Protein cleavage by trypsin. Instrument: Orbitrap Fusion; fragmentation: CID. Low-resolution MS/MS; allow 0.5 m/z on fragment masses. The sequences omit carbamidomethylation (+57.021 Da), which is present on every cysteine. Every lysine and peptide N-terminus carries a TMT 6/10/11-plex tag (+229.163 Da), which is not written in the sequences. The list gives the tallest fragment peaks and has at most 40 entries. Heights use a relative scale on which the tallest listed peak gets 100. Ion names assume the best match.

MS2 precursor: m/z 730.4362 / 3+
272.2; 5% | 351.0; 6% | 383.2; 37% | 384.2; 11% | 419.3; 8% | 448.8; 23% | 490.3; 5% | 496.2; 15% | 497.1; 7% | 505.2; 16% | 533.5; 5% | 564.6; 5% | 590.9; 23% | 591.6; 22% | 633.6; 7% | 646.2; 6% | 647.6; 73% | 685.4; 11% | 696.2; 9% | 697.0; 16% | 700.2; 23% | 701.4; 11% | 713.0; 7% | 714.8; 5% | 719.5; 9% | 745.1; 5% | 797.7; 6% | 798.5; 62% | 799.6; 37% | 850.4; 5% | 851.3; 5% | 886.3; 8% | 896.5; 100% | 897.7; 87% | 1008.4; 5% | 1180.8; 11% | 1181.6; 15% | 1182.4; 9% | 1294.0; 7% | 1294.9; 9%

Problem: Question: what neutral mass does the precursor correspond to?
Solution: A neutral mass of 2188.287 Da follows from (m/z − 1.00728) × 3.

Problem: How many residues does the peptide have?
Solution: A total of 18 residues.

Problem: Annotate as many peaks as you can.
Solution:
* 272.2 = y2+ +PR
* 419.3 = y3+ +F
* 490.3 = y4+ +A
* 700.2 = y6+ +PL
* 351.0 = y6++
* 896.5 = y8+ +PV
* 1181.6 = y11+ +GDL
* 591.6 = y11++
* 1294.9 = y12+ +L
* 685.4 = b4+
* 798.5 = b5+ +L
* 533.5 = b8++ +PLG
* 1180.8 = b9+ +D
* 590.9 = b9++
* 1294.0 = b10+ +L
* 647.6 = b10++
* 850.4 = b14++
* 886.3 = b15++ +A
* 505.2 = y9++ or b7++
* 696.2 = b11++ or y13++
* 1182.4 = y11+ iso1

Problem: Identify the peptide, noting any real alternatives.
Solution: IDVQLPLGDLPVPLAFPR
Confidence in the match: near certain

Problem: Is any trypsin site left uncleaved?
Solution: No missed sites.